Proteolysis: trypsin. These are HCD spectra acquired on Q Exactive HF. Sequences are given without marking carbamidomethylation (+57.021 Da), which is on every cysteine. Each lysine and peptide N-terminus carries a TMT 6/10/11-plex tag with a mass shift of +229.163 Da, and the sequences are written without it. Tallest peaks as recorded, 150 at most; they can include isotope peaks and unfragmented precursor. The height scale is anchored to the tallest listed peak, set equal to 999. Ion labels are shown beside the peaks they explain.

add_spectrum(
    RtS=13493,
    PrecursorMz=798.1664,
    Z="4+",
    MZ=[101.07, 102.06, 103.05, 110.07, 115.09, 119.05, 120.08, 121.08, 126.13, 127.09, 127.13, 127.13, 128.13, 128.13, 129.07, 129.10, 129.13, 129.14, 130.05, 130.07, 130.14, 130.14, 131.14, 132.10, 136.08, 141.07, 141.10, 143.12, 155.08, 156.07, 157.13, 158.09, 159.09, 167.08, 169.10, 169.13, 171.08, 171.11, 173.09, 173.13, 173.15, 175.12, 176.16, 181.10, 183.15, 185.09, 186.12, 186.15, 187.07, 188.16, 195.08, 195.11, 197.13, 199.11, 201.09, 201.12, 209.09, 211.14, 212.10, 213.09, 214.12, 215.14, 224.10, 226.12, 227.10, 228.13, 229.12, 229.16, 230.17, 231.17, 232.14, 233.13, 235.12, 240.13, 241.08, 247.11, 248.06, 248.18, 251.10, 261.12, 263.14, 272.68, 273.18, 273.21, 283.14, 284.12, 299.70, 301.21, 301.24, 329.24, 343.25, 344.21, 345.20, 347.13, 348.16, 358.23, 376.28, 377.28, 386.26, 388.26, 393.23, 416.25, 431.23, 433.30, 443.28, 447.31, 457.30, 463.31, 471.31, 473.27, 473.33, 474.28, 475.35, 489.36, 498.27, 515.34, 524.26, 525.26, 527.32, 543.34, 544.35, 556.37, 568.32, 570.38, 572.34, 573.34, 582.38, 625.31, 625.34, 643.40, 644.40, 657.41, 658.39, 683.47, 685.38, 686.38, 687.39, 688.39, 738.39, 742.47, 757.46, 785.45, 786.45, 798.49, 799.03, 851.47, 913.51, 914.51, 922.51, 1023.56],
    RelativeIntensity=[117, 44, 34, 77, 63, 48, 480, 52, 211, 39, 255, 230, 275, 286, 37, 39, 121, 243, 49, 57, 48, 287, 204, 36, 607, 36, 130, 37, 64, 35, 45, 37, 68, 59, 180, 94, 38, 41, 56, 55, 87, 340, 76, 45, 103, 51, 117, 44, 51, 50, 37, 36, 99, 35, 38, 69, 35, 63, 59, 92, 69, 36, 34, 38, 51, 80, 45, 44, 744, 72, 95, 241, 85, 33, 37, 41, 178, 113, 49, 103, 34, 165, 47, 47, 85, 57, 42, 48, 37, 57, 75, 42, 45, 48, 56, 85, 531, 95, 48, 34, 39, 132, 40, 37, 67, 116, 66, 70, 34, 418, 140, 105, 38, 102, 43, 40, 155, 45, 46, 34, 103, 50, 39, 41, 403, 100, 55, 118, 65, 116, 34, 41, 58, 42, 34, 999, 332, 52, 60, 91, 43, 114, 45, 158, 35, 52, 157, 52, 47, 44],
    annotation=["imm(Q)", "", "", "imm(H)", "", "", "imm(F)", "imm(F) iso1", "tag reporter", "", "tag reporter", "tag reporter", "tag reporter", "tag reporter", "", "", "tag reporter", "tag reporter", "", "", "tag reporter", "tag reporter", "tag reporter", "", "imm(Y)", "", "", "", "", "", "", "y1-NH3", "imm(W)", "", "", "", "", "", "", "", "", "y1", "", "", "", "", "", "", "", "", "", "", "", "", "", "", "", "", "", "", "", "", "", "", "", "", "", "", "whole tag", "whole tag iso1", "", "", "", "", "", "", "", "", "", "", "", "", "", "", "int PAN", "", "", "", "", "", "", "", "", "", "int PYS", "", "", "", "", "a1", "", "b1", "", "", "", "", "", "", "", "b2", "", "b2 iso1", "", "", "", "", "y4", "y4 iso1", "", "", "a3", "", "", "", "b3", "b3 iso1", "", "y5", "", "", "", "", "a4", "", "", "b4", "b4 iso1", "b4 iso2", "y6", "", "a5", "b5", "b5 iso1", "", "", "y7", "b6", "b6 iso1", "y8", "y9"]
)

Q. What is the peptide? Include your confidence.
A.
- WGVNVQPYSGSPANFAVYTALLTPHDR, 99%